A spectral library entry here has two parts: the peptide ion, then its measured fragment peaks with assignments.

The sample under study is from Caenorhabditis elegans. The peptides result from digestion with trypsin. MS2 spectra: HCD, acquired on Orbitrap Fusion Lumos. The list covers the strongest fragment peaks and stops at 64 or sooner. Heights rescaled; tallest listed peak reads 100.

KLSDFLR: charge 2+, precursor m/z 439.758
[120.0814, 2] (immonium F); [129.1029, 30]; [158.0933, 2] (y1-NH3); [173.1293, 3] (internal LS-CO); [175.1199, 12] (y1);
[197.1660, 12]; [201.1244, 2] (internal LS); [214.1929, 2] (a2); [224.1770, 5] (b2-H2O); [225.1609, 3] (b2-NH3);
[233.1663, 2] (internal FL-CO); [242.1876, 4] (b2); [261.1614, 2] (internal FL); [271.1782, 4] (y2-NH3); [288.2047, 2] (y2);
[316.1526, 2] (internal LSD); [350.1374, 6] (internal SDF); [375.2019, 1]; [418.2463, 4] (y3-NH3); [422.2423, 2];
[422.7380, 1]; [430.7563, 2] (precursor-H2O 2+); [431.2490, 9] (precursor-NH3 2+); [435.2745, 33] (y3); [444.2468, 1] (b4);
[463.2215, 3] (internal LSDF); [488.2861, 2]; [533.2762, 1] (y4-NH3); [550.3016, 8] (y4); [565.3113, 2];
[601.3704, 1]; [607.3257, 1]; [619.3238, 3] (y5-H2O); [620.3098, 3] (y5-NH3); [637.3337, 100] (y5);
[678.3958, 4]; [732.4074, 5] (y6-H2O); [733.4018, 3]; [750.4177, 84] (y6); [760.4030, 9]
Posterior probability: 99%

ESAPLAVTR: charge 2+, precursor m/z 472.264
[110.0713, 4]; [129.1021, 8]; [130.0862, 4]; [136.0755, 2]; [141.1026, 3] (internal AP-CO);
[147.1127, 6]; [155.0812, 2]; [169.0975, 3] (internal AP); [171.0763, 4]; [173.1277, 3] (internal VT-CO);
[175.1188, 14] (y1); [178.2405, 4]; [181.0604, 7]; [183.1490, 23] (internal PL-CO); [185.1652, 2];
[186.1231, 3]; [189.0872, 6] (a2); [197.1285, 3]; [199.0710, 16] (b2-H2O); [199.1801, 3];
[201.1245, 4] (internal VT); [211.1440, 16] (internal PL); [217.0811, 6] (b2); [224.1032, 8]; [226.1201, 3];
[233.1325, 3]; [252.0990, 2]; [259.1402, 5] (y2-NH3); [260.1963, 2]; [270.1087, 8] (b3-H2O);
[276.1666, 13] (y2); [282.1810, 10] (internal APL); [297.1569, 3]; [328.7085, 62] (y6 2+); [339.1676, 5];
[367.1618, 13] (b4-H2O); [375.2351, 21] (y3); [383.1768, 2]; [385.2558, 7]; [415.7216, 3];
[439.7557, 3]; [442.2748, 4]; [446.2727, 93] (y4); [452.2543, 5]; [463.2610, 3] (precursor-H2O 2+);
[480.2464, 8] (b5-H2O); [486.3065, 7]; [559.3574, 44] (y5); [559.4553, 3]; [570.2390, 3];
[585.3789, 3]; [604.3273, 4]; [639.3821, 4] (y6-NH3); [656.4097, 100] (y6); [683.3342, 3];
[698.4164, 2]; [701.3960, 3]; [716.3683, 8]; [717.4279, 5]; [727.4471, 16] (y7);
[742.4318, 3]; [770.4163, 4]; [805.4528, 2]; [814.4744, 9] (y8)
Posterior probability: 99%